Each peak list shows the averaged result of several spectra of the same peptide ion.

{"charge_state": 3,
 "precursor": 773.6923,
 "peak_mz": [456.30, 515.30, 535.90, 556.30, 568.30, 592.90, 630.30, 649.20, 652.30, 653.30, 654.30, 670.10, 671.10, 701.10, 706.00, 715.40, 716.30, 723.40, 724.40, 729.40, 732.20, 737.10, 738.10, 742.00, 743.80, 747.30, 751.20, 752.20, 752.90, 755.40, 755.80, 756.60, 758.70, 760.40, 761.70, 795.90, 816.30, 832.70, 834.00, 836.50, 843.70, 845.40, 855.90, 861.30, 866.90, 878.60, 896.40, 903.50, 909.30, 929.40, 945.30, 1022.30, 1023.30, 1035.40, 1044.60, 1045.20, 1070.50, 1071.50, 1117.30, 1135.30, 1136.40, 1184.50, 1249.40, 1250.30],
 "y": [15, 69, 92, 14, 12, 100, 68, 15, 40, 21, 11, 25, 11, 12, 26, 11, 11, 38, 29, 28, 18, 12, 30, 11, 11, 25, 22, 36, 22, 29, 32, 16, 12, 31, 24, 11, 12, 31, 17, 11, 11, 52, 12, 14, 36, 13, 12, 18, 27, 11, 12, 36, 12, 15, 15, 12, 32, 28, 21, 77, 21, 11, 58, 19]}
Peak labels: 592.90 is y_11++, 535.90 is y_10++, 515.30 is y_5, 630.30 is y_6, 1249.40 is b_11, 845.40 is b_15++, 1022.30 is b_9, 1070.50 is y_10, 738.10 is b_13++, 729.40 is y_7, 909.30 is b_8, 706.00 is y_13++, 1250.30 is b_11 M+1, 1035.40 is b_19-H2O++, 649.20 is y_12++, 1044.60 is b_19++, 1023.30 is b_9 M+1, 568.30 is b_10++, 1184.50 is y_11, 795.90 is b_14++, 836.50 is b_15-H2O++
Rank 1: VTFSDDDEIINPEDVDPSVGR (highly likely)
PTMs: none | Chemical formula: C98H151N25O40 | Calculated mass: 2318.0550 Da | Intensity explained: 45% | Stretches of unproven order: V1-E8, P12-E13, P17-V19, G20-R21

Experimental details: Sampled organism(s): Rattus norvegicus. The method of fragmentation was CID. Fragment tolerance: 0.5 m/z.